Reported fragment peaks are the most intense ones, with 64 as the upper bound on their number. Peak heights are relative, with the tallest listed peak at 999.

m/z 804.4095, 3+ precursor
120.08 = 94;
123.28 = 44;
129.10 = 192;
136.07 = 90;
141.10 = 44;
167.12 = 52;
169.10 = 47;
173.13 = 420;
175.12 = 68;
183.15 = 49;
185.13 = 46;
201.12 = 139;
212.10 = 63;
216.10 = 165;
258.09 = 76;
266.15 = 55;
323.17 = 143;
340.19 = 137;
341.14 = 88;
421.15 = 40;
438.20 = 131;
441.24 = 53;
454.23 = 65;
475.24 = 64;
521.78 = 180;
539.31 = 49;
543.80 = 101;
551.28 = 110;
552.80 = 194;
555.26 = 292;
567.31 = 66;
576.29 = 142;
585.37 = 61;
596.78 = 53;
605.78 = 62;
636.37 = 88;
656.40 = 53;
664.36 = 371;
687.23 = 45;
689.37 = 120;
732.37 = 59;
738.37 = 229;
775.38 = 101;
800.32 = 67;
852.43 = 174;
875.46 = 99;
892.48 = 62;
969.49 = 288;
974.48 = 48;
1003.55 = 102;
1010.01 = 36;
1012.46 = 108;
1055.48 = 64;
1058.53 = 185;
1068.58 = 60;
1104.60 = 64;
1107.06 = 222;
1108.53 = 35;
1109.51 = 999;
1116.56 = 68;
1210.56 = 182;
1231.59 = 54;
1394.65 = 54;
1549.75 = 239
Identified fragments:
656.40	y6
687.23	b6
800.32	b7
1055.48	b10
1394.65	b13
129.10	y1-H2O
201.12	y2-NH3
Matches:
#1 HGETDM[Oxidation]IIAAPIETM[Oxidation]IPEIVAK [60%]

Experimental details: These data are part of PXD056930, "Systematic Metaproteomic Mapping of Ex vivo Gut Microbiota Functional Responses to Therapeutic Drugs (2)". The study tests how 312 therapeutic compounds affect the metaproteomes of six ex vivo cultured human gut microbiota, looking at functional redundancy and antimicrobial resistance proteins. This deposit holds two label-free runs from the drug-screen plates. The sample: organism: human gut metagenome; material: feces (ex vivo cultured gut microbiota). Proteins were digested with trypsin. Acquisition details: instrument Orbitrap Exploris 480, fragmentation HCD.